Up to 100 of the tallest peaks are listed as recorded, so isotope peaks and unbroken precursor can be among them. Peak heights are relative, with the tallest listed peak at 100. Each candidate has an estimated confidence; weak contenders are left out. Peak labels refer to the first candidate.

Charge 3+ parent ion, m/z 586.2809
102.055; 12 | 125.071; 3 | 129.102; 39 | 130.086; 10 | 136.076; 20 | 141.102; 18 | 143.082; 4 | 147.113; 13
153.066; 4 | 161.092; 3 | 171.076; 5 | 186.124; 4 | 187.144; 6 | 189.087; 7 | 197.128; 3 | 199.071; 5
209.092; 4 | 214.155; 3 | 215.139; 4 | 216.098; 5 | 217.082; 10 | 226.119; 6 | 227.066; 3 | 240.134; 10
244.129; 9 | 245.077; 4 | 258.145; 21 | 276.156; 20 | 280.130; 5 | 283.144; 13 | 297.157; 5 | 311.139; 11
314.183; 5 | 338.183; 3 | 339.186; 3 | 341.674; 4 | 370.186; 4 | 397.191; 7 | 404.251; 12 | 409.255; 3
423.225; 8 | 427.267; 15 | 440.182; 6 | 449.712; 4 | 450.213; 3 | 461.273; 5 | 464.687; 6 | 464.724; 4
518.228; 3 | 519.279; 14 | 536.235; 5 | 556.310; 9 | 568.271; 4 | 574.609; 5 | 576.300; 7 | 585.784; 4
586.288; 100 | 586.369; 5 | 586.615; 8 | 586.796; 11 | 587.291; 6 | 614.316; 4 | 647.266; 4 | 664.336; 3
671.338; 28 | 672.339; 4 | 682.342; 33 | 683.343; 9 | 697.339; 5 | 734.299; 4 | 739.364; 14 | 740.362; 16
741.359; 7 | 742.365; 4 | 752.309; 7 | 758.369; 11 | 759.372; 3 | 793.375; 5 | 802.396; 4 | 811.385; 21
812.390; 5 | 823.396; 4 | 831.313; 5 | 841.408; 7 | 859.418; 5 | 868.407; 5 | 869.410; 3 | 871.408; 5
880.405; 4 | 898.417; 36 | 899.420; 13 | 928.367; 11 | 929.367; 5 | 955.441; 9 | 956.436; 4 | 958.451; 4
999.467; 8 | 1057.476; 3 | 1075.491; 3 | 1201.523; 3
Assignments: no assignments
Rank 1: not identified

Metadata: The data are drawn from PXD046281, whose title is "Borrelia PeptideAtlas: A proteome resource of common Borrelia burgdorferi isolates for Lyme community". The sample originates from Borreliella burgdorferi. Sample details: run type: fraction series; strain: B31-5A4; extract: total proteome, high pH reversed-phase fractionation; fraction: fraction 5.